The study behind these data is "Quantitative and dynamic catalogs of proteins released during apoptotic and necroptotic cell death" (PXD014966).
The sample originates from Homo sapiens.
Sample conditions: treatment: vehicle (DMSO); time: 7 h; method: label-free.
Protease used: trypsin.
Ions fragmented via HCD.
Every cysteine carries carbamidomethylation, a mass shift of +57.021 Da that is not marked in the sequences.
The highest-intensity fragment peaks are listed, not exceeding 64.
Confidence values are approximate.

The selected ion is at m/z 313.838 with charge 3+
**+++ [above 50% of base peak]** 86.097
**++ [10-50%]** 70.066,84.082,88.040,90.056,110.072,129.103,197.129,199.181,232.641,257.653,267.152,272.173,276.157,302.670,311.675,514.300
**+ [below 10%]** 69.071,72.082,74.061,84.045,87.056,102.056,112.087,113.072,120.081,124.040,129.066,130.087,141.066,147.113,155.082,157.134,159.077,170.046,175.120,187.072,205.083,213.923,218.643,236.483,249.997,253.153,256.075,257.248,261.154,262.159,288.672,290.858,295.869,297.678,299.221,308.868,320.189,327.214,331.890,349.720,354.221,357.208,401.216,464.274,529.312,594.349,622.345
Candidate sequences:
1. RGIHSAIDA (0.99)
Modified residues: none | Theoretical neutral mass: 938.4934 Da | Matched intensity: 53% | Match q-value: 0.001 | Taxon: Homo sapiens | Peptide ends: one end was not made by the enzyme | Order not shown by the fragments: R1-I3
Labelled peaks: [(86.097, "L/I immonium"), (88.040, "D immonium"), (90.056, "y1+"), (110.072, "H immonium"), (112.087, "R-NH3 immonium"), (141.066, "internal-SA-H2O"), (159.077, "internal-SA"), (187.072, "y2-H2O+"), (205.083, "y2+"), (232.641, "b4++"), (267.152, "b5-H2O++"), (276.157, "b5++"), (299.221, "a3+"), (302.670, "b6-H2O++"), (311.675, "b6++"), (327.214, "b3+"), (464.274, "b4+"), (594.349, "a6+"), (622.345, "b6+")]